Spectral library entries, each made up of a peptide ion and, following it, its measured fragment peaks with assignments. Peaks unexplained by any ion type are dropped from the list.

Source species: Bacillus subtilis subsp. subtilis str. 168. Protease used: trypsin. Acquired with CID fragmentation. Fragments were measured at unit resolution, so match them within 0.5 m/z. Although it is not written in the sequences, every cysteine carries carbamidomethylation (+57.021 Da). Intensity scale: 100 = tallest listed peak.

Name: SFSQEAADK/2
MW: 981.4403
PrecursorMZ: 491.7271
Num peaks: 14
207.08 20 a2
235.09 14 b2
258.14 10 y5-H2O²⁺
262.19 2 y2
333.16 3 y3
404.21 3 y4
448.36 3 y8²⁺
482.79 100 parent-H2O²⁺
533.35 5 y5
661.44 5 y6
730.46 3 y7-H2O
748.42 61 y7
749.43 11 y7 iso1
836.45 3 b8
Estimated confidence: 99%

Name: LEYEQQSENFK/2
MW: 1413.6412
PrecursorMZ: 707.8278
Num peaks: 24
243.05 13 b2
406.16 11 b3
408.25 16 y3
519.34 12 y4-H2O
535.27 18 b4
537.26 11 y4
586.87 100 y9²⁺
624.39 50 y5
625.31 13 y5 iso1
651.49 14 y10²⁺
663.33 30 b5
698.86 20 parent-H2O²⁺
752.33 46 y6
753.47 10 y6 iso1
791.47 22 b6
863.41 11 y7-NH3
880.51 37 y7
881.42 12 y7 iso1
1007.36 14 b8
1009.45 46 y8
1155.53 12 y9-NH3
1172.57 65 y9
1173.62 26 y9 iso1
1268.58 10 b10
Estimated confidence: 99%